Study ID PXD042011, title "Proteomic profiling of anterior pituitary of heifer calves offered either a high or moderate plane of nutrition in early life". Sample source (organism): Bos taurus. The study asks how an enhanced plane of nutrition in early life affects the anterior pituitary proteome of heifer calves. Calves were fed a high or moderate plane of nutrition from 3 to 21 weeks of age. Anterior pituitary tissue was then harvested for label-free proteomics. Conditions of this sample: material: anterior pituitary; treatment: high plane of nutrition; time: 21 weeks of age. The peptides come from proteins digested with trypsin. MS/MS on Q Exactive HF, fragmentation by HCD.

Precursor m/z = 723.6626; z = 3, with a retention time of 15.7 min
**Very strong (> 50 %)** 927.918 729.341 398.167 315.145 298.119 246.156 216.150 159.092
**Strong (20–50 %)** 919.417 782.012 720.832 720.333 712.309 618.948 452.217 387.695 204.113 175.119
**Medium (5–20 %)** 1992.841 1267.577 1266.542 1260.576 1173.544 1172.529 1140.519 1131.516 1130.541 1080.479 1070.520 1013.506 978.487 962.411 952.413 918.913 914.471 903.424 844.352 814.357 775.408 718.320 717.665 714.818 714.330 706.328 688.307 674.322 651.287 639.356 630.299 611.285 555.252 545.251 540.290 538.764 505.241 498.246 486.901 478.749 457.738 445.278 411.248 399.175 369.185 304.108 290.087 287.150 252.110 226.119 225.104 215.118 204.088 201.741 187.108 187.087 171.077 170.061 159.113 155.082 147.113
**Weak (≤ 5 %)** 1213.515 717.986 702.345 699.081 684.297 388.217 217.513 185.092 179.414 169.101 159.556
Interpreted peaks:
mz,ion
175.119,y1 +R
246.156,y2 +A
387.695,y6²⁺
903.424,y7 +E
452.217,y7²⁺
545.251,y9²⁺ +AD
729.341,y12²⁺ +PRD
927.918,y16²⁺
618.948,y16³⁺
315.145,b2 +WQ
712.309,b6
1080.479,b9 +PRD
1266.542,b11 +AD
962.411,b16²⁺
720.333,y12-H2O²⁺
720.832,y12-NH3²⁺
918.913,y16-H2O²⁺
919.417,y16-NH3²⁺
298.119,b2-NH3
287.150,a2
717.665,parent-H2O³⁺
717.986,parent-NH3³⁺
226.119,int(QP)
369.185,int(DPR)
398.167,int(PQGD)
555.252,int(PRDAD)
684.297,int(PRDADE)
159.092,imm W
718.320,parent-NH3³⁺ 13C
Shortlist: {"WQPQGDPRDADENREEAR": "high"}
Formula: C88H133N31O34
Calculated monoisotopic mass: 2167.9631 Da
Intensity explained: 58%
Bonds covered: 7 of 17
Species: Bos taurus